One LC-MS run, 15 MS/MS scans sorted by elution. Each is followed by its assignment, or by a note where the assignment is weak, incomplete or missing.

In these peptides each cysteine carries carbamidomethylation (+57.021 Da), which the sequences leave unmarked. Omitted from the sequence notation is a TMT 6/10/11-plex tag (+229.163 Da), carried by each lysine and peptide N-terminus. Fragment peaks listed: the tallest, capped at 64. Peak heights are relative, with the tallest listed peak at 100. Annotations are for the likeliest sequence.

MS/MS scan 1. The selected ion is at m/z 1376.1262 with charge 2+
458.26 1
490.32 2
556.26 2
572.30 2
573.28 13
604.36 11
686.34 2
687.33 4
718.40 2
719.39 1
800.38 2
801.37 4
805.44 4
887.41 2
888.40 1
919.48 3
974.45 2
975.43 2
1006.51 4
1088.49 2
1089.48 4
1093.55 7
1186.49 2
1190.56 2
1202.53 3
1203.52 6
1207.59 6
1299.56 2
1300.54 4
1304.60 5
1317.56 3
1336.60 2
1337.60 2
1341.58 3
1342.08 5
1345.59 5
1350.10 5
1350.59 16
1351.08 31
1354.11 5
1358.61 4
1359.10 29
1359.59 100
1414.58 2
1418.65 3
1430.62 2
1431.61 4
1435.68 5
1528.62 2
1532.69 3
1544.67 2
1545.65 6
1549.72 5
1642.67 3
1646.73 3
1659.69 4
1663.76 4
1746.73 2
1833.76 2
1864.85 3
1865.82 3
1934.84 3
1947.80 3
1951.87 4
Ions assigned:
458.26: b2+
490.32: y2+
572.30: b3+
604.36: y3+
686.34: b4+
718.40: y4+
800.38: b5+
805.44: y5+
887.41: b6+
919.48: y6+
974.45: b7+
1006.51: y7+
1088.49: b8+
1093.55: y8+
1190.56: y9-NH3+
1202.53: b9+
1207.59: y9+
1299.56: b10-NH3+
1304.60: y10-NH3+
1418.65: y11-NH3+
1430.62: b11+
1435.68: y11+
1532.69: y12-NH3+
1544.67: b12+
1549.72: y12+
1646.73: y13-NH3+
1663.76: y13+
1864.85: y15+
1934.84: y16-NH3+
1951.87: y16+
Candidate: NNNNNSSNNNNNNSSNSNNNK
P(correct): 99%
Modified residues: only the fixed ones; Theoretical neutral mass: 2750.2354 Da; Matched intensity: 27%; Cleavages seen: 18 of 20

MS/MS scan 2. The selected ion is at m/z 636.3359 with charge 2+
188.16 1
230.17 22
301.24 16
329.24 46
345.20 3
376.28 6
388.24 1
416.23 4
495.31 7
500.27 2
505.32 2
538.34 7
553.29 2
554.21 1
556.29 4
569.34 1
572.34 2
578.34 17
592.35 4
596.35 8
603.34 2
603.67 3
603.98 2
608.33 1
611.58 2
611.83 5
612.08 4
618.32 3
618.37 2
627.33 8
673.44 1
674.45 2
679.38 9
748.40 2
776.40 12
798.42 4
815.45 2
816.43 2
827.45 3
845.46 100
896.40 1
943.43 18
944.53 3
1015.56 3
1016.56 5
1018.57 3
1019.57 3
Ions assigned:
230.17: cleaved tag
301.24: a1+
329.24: b1+
376.28: y1+
495.31: b3-H3PO4+
505.32: y2+
592.35: y3+
627.33: prec-H2O++
679.38: y4+
748.40: y5-H3PO4+
798.42: b6-H3PO4+
845.46: y6-H3PO4+
896.40: b6+
943.43: y6+
Candidate: VPS(+79.97)SSEK
P(correct): 98%
Modified residues: phosphorylation on S3; Theoretical neutral mass: 1270.6576 Da; Matched intensity: 67%; Cleavages seen: 5 of 6

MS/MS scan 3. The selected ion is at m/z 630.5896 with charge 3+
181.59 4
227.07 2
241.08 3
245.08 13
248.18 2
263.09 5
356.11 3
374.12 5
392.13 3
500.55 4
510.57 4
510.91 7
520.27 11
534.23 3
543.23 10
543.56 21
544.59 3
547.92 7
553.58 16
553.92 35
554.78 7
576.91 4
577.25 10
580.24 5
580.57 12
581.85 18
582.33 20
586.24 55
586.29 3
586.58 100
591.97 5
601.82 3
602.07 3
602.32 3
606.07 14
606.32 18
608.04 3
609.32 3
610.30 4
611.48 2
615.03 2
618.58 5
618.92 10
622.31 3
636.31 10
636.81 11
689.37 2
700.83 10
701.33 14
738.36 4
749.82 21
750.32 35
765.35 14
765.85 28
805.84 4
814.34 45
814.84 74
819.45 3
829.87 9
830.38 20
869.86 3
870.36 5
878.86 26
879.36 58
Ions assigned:
245.08: y2-H2O+
263.09: y2+
374.12: y3-H2O+
392.13: y3+
520.27: b6++
554.78: b7-H3PO4++
636.31: b8-H3PO4++
636.81: b8-H3PO4++ isotope
700.83: b9-H3PO4++
701.33: b9-H3PO4++ isotope
749.82: b9++
750.32: b9++ isotope
765.35: b10-H3PO4++
814.34: b10++
814.84: b10++ isotope
829.87: b11-H3PO4++
869.86: b11-H2O++
870.36: b11-H2O++ isotope
878.86: b11++
Candidate: NWHRTDS(+79.97)YEEED
P(correct): 98%
Modified residues: phosphorylation on S7; Theoretical neutral mass: 1888.7468 Da; Matched intensity: 37%; Cleavages seen: 4 of 11

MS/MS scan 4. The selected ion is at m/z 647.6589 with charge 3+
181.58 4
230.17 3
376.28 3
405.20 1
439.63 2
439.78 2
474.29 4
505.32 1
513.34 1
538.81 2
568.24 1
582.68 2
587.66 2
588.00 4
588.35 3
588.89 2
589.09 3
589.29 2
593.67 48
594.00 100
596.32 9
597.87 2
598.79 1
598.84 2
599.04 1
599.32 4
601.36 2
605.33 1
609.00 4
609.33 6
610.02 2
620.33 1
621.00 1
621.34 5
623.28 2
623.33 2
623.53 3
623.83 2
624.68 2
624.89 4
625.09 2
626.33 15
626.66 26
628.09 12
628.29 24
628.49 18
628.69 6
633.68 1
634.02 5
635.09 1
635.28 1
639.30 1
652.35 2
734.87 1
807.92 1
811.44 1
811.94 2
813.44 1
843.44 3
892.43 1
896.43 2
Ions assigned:
230.17: cleaved tag
376.28: y1+
439.78: b3++
474.29: b4-H3PO4++
505.32: y2+
538.81: b5-H3PO4++
588.35: y3-CH4SO+
596.32: b6-H3PO4++
626.33: prec-CH4SO+++
626.66: prec-CH4SO+++ isotope
652.35: y3+
896.43: y5+
Candidate: YKQS(+79.97)EDM(+15.99)EK
P(correct): 90%
Modified residues: phosphorylation on S4 and oxidation on M7; Theoretical neutral mass: 1939.9571 Da; Matched intensity: 19%; Cleavages seen: 5 of 8

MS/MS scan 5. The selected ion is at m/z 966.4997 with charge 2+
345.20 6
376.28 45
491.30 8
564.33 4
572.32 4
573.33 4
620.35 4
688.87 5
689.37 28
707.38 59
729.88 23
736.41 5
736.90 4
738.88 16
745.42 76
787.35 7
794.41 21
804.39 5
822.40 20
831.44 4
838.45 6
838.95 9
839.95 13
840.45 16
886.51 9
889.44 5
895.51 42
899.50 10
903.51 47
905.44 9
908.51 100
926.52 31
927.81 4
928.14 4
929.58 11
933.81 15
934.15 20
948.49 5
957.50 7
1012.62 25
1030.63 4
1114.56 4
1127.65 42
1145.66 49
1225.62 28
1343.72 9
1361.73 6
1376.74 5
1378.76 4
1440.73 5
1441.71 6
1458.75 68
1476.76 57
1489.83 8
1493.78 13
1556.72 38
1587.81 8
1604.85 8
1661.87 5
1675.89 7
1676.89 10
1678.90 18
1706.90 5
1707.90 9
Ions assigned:
345.20: b1+
376.28: y1+
491.30: y2+
564.33: b6-H2O++
572.32: b3+
573.33: b6++
620.35: y3+
688.87: y8-H3PO4++
689.37: y4-H3PO4+
729.88: b9-H3PO4++
745.42: y9-H3PO4++
787.35: y4+
794.41: y9++
804.39: y5-H3PO4+
905.44: y6-H3PO4+
929.58: b4+
957.50: prec-H2O++
1012.62: b5-H2O+
1030.63: b5+
1127.65: b6-H2O+
1145.66: b6+
1343.72: b8-H3PO4+
1376.74: y8-H3PO4+
1441.71: b8+
1458.75: b9-H3PO4+
1489.83: y9-H3PO4+
1556.72: b9+
1587.81: y9+
Candidate: DINKTDS(+79.97)EDK
P(correct): 75%
Also possible: DINKT(+79.97)DSEDK, probability 20%
Same sequence; the site is what is uncertain.

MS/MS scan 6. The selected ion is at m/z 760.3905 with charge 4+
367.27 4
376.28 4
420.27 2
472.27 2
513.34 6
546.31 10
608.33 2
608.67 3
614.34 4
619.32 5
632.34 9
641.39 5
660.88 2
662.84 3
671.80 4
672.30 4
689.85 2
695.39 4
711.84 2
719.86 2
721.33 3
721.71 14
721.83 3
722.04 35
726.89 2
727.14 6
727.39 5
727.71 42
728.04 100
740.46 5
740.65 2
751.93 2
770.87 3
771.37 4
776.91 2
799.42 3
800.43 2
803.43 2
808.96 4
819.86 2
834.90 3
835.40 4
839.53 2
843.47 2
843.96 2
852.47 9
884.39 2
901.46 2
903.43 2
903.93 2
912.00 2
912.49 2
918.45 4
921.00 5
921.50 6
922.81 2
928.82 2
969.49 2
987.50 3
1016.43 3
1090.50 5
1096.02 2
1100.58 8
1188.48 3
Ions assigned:
367.27: y2++
376.28: y1+
472.27: b2+
619.32: b9++
660.88: y7++
662.84: b10++
695.39: y8-H3PO4++
719.86: b11++
751.93: y9-H3PO4++
799.42: b5+
808.96: y10-H3PO4++
852.47: y11-H3PO4++
901.46: y11++
921.00: y12-H3PO4++
921.50: y12-H3PO4++ isotope
969.49: b7-H2O+
987.50: b7+
1100.58: b8+
Candidate: NQPTESTLHSNLS(+79.97)QTNEDKK
P(correct): 90%
Also possible: NQPTESTLHSNLSQT(+79.97)NEDKK, probability 10%
Same sequence; the site is what is uncertain.
Modified residues: phosphorylation on S13; Theoretical neutral mass: 3037.5326 Da; Matched intensity: 17%; Cleavages seen: 10 of 19

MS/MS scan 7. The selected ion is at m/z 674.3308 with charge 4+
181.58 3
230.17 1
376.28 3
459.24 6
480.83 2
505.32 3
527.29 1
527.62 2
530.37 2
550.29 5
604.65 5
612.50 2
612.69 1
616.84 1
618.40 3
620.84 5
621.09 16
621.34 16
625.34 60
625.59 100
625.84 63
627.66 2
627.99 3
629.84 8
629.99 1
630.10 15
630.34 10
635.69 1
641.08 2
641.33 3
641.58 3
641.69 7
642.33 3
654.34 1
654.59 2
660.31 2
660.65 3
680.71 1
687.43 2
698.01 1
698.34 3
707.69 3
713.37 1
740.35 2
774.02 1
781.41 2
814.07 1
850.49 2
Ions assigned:
230.17: cleaved tag
376.28: y1+
459.24: b2+
505.32: y2+
527.29: b9+++
527.62: b9+++ isotope
618.40: y3+
687.43: y4-H3PO4+
850.49: y5-H3PO4+
Candidate: NDQHNNRKNS(+79.97)YS(+79.97)LEK
P(correct): 90%
Modified residues: phosphorylation on S10 and phosphorylation on S12; Theoretical neutral mass: 2693.2932 Da; Matched intensity: 6%; Cleavages seen: 5 of 14

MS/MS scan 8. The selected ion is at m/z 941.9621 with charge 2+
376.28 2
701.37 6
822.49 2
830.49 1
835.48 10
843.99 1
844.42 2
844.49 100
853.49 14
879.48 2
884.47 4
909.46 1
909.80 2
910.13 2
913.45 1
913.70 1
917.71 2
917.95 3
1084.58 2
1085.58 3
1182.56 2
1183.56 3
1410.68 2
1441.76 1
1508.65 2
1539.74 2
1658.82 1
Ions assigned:
376.28: y1+
701.37: b4+
1084.58: y5-H3PO4+
1182.56: y5+
Candidate: DLQDS(+79.97)KS(+79.97)DK
P(correct): 90%
Modified residues: phosphorylation on S5 and phosphorylation on S7; Theoretical neutral mass: 1881.9095 Da; Matched intensity: 7%; Cleavages seen: 2 of 8

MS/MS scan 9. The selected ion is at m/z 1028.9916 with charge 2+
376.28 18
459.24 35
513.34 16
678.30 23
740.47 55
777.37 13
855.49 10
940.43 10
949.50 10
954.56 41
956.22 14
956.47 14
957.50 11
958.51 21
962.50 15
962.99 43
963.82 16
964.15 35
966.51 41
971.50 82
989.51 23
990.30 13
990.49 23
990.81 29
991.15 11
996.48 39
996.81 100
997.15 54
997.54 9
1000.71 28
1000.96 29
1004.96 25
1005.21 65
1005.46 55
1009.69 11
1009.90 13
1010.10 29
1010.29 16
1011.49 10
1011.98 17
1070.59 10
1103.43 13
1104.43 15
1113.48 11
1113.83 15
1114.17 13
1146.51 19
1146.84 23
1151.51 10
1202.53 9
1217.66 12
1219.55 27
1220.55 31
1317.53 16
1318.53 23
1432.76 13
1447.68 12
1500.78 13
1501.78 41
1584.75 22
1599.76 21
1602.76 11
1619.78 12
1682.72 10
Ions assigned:
376.28: y1+
459.24: b2+
513.34: y2+
740.47: y4+
855.49: y5+
954.56: y6+
1005.46: b7-H3PO4+
1103.43: b7+
1104.43: b7+ isotope
1219.55: b9-H3PO4+
1220.55: b9-H3PO4+ isotope
1317.53: b9+
1318.53: b9+ isotope
1500.78: y11-H3PO4+
Candidate: NDS(+79.97)NTFDVDNLHK
P(correct): 90%
Also possible: NDSNT(+79.97)FDVDNLHK, probability 10%
Same sequence; the site is what is uncertain.
Modified residues: phosphorylation on S3; Theoretical neutral mass: 2055.9668 Da; Matched intensity: 24%; Cleavages seen: 6 of 12

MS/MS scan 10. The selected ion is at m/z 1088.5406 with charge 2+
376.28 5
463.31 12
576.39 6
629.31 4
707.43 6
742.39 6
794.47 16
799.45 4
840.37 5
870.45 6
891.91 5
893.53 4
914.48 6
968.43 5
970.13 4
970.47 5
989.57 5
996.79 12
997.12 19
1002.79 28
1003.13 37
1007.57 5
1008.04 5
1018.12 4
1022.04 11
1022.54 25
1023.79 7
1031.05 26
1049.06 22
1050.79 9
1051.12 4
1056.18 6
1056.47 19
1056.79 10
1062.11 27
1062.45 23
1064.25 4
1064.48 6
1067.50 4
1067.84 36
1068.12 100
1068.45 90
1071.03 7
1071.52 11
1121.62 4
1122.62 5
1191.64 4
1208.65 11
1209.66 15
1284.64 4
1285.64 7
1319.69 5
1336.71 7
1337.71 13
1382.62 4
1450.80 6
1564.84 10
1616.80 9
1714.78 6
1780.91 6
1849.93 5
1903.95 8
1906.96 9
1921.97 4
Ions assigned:
376.28: y1+
463.31: y2+
576.39: y3+
629.31: b4-H3PO4+
707.43: y4+
742.39: b5-H3PO4+
794.47: y5+
840.37: b5+
870.45: b6-H3PO4+
893.53: y6+
968.43: b6+
989.57: y7-H2O+
1007.57: y7+
1071.52: b8-H3PO4+
1121.62: y8+
1122.62: y8+ isotope
1191.64: y9-NH3+
1208.65: y9+
1209.66: y9+ isotope
1284.64: b10-H3PO4+
1319.69: y10-NH3+
1336.71: y10+
1382.62: b10+
Candidate: S(+79.97)SENIQSNNVSMISK
P(correct): 50%
Also possible: SS(+79.97)ENIQSNNVSMISK, probability 45%
Same sequence; the site is what is uncertain.

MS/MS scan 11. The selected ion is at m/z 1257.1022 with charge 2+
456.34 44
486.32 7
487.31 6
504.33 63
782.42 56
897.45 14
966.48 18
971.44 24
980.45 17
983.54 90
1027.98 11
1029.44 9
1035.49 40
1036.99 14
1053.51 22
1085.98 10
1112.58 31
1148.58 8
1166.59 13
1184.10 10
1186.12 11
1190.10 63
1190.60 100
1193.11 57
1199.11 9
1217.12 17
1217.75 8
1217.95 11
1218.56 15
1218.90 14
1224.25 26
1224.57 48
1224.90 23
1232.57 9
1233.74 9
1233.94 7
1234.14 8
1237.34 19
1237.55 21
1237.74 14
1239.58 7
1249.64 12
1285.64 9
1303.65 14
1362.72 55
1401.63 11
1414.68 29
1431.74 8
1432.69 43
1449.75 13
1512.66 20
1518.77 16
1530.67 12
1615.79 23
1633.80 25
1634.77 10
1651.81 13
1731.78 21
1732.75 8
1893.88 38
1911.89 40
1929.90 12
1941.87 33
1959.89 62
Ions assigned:
456.34: b2+
486.32: y2-H2O+
487.31: y2-NH3+
504.33: y2+
782.42: y4+
897.45: y5+
966.48: y6-H3PO4+
980.45: y15-H3PO4++
983.54: b7+
1029.44: y15++
1036.99: y16-H3PO4++
1053.51: y7-H3PO4+
1085.98: y16++
1112.58: b8+
1166.59: y8-H3PO4+
1249.64: b9+
1303.65: y9-H3PO4+
1362.72: b10+
1401.63: y9+
1431.74: b11-H2O+
1432.69: y10-H3PO4+
1449.75: b11+
1512.66: y10-H2O+
1518.77: b12-H3PO4+
1530.67: y10+
1633.80: b13-H3PO4+
1731.78: b13+
1911.89: b15-H3PO4+
1959.89: y15-H3PO4+
Candidate: IIPNNSDEHLSS(+79.97)DYDQK
P(correct): 98%
Modified residues: phosphorylation on S12; Theoretical neutral mass: 2512.1889 Da; Matched intensity: 50%; Cleavages seen: 10 of 16

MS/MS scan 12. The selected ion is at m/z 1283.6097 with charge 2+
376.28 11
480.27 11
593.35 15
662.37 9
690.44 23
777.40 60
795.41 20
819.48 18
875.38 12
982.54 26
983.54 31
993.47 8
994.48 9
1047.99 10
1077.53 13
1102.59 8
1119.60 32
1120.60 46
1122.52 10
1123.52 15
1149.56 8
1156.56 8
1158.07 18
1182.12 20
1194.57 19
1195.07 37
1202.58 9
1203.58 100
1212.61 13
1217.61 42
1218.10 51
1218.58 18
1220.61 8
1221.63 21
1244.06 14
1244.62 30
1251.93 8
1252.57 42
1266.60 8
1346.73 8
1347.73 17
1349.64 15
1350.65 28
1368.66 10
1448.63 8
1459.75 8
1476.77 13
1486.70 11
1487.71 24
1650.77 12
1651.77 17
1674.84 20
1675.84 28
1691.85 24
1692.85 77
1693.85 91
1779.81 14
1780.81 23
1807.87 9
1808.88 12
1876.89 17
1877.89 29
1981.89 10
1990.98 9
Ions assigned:
376.28: y1+
480.27: b2+
593.35: b3+
662.37: b4-H3PO4+
690.44: y4+
777.40: b5-H3PO4+
819.48: y5+
875.38: b5+
982.54: y6+
983.54: y6+ isotope
993.47: b7-H3PO4+
994.48: b7-H3PO4+ isotope
1119.60: y7+
1122.52: b8-H3PO4+
1346.73: y9+
1349.64: b10-H3PO4+
1486.70: b11-H3PO4+
1691.85: y12+
Candidate: SYIS(+79.97)DSEENIHYESNIK
P(correct): 95%
Modified residues: phosphorylation on S4; Theoretical neutral mass: 2565.2042 Da; Matched intensity: 24%; Cleavages seen: 9 of 16

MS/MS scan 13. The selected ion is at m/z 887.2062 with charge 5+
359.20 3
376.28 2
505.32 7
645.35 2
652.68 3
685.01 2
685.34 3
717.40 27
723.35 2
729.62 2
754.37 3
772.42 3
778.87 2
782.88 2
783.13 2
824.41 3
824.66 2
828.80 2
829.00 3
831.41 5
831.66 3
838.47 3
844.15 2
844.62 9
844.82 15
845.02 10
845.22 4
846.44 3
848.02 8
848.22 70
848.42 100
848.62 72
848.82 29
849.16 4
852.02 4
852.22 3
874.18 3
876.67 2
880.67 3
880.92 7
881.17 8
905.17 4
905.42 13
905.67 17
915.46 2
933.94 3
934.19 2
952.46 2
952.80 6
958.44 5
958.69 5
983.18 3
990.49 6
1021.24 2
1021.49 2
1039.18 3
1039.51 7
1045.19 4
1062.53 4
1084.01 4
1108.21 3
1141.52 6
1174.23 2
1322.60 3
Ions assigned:
359.20: y4++
376.28: y1+
505.32: y2+
717.40: y4+
846.44: y5+
915.46: y6-H3PO4+
952.46: b18+++
952.80: b18+++ isotope
1039.18: b20+++
1039.51: b20+++ isotope
1084.01: b14++
1141.52: b15++
1322.60: b9+
Candidate: FENITEEDDKENEDDSKEIFS(+79.97)HS(+79.97)EPDEK
P(correct): 45%
Also possible: FENITEEDDKENEDDS(+79.97)KEIFSHS(+79.97)EPDEK, probability 25%; FENITEEDDKENEDDS(+79.97)KEIFS(+79.97)HSEPDEK, probability 20%
Same sequence; the site is what is uncertain.

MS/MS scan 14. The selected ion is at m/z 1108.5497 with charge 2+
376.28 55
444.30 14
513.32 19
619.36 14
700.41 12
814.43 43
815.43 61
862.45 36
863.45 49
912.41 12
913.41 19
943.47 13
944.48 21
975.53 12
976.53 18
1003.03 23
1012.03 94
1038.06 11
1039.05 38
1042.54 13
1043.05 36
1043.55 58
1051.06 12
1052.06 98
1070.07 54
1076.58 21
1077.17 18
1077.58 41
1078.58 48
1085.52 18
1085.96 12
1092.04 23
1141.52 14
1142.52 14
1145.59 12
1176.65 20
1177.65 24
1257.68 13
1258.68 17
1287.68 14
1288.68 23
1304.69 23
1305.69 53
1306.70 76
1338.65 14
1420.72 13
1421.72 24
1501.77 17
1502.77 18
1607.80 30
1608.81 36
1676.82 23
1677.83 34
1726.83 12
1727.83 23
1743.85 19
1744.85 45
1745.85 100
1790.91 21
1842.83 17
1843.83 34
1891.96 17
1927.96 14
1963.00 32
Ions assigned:
376.28: y1+
444.30: b2+
513.32: b3-H3PO4+
619.36: y3+
814.43: b5-H3PO4+
862.45: y5+
912.41: b5+
943.47: b6-H3PO4+
975.53: y6+
1042.54: b7-H3PO4+
1076.58: y7+
1304.69: y9+
Candidate: TIS(+79.97)WDEVTINEQDK
P(correct): 95%
Modified residues: phosphorylation on S3; Theoretical neutral mass: 2215.0815 Da; Matched intensity: 15%; Cleavages seen: 7 of 13

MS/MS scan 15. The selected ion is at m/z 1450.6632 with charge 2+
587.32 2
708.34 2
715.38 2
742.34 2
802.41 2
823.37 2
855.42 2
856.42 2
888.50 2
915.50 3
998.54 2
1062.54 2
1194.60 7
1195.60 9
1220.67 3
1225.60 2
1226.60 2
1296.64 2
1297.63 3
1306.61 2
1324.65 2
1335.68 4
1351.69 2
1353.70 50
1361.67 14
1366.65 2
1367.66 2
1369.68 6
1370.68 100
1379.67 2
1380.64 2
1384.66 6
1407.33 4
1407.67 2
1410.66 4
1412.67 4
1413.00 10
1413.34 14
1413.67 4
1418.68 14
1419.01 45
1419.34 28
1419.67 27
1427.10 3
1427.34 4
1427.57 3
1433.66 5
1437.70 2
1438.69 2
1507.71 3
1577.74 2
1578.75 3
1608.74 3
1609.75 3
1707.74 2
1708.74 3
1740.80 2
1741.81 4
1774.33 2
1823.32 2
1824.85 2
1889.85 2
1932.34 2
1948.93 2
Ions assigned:
587.32: b3+
715.38: b4+
742.34: y6+
802.41: b5+
855.42: y7+
856.42: y7+ isotope
915.50: b6+
998.54: b7-CH4SO+
1062.54: b7+
1194.60: y10+
1195.60: y10+ isotope
1225.60: b8+
1226.60: b8+ isotope
1296.64: b9+
1297.63: b9+ isotope
1306.61: y11-NH3+
1419.67: y12-H2O+
1437.70: y12+
1438.69: y12+ isotope
1577.74: y14-H3PO4+
1578.75: y14-H3PO4+ isotope
1608.74: b12-H3PO4+
1609.75: b12-H3PO4+ isotope
1740.80: y15-H3PO4+
Candidate: EVEQSLM(+15.99)YAS(+79.97)NEPLELSEYTSR
P(correct): 90%
Modified residues: oxidation on M7 and phosphorylation on S10; Theoretical neutral mass: 2899.3037 Da; Matched intensity: 20%; Cleavages seen: 11 of 21

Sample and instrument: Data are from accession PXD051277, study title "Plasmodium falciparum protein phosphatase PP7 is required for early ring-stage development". Species sampled: Plasmodium falciparum 3D7. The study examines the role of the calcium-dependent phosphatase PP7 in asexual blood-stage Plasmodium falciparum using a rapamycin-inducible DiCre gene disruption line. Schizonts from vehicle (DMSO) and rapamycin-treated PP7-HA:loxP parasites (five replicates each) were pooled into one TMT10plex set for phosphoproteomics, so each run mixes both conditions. Saponin-lysed schizont pellets, urea lysis, LysC/trypsin digestion, TMT10plex labelling and pooling, SMOAC (TiO2 then Fe-NTA) phosphopeptide enrichment, basic reversed-phase fractionation; Orbitrap Eclipse with HCD MS2 or SPS-MS3 acquisition. Conditions of this sample: strain: 3D7 DiCre PP7-HA:loxP; material: schizonts (saponin-lysed parasite pellet); medium: RPMI 1640 with Albumax II in human erythrocytes; extract: SMOAC phosphopeptide enrichment, basic reversed-phase fractionation; tmt channels: vehicle (DMSO) vs rapamycin-induced PP7 disruption, 5 each; fraction: fraction 4. Proteolysis: trypsin. The fragmentation method was CID, and the measurements were made on Orbitrap Eclipse.